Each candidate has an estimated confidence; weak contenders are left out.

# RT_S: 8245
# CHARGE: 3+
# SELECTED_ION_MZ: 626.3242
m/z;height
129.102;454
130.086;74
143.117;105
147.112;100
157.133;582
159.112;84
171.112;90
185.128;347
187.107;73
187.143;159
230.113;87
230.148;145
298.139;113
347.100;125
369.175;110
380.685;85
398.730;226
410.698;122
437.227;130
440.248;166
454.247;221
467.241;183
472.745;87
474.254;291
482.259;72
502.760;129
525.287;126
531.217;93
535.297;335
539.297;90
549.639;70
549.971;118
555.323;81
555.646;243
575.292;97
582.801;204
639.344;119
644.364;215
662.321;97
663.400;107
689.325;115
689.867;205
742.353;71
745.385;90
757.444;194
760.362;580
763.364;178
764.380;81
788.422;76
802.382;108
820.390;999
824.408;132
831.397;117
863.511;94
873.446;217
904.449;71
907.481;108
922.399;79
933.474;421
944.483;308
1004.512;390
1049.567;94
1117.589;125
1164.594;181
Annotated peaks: 129.10 y1-H2O+, 130.09 y1-NH3+, 143.12 internal IG-CO, 147.11 y1+, 157.13 internal AL-CO, 171.11 internal IG, 185.13 internal AL, 230.15 b2+, 347.10 internal C(+57.02)DA, 380.69 b7++, 410.70 y8++, 437.23 b8++, 467.24 y9++, 472.75 b9++, 502.76 y10++, 575.29 y5+, 662.32 y6+, 689.33 b6+, 742.35 b7-H2O+, 760.36 b7+, 763.36 y7+, 802.38 y8-H2O+, 820.39 y8+, 824.41 y16++, 873.45 b8+, 933.47 y9+, 944.48 b9+, 1004.51 y10+, 1117.59 y11+
Leading candidate: TKC(+57.02)DALAIAIGTSHGAYK
P(correct): 99%
PTMs: carbamidomethylation on C3
Molecular formula: C81H133N23O26S
Error: -0.3 ppm
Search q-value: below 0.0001
Order taken from the database: T1-K2, C3-L6, H14-Y17

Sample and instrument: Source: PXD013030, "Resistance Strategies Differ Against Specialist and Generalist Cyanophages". Conditions of this sample: organism: Synechococcus; treatment: cyanophage infection. Digestion protease: trypsin. Spectra were recorded on Q Exactive using HCD fragmentation.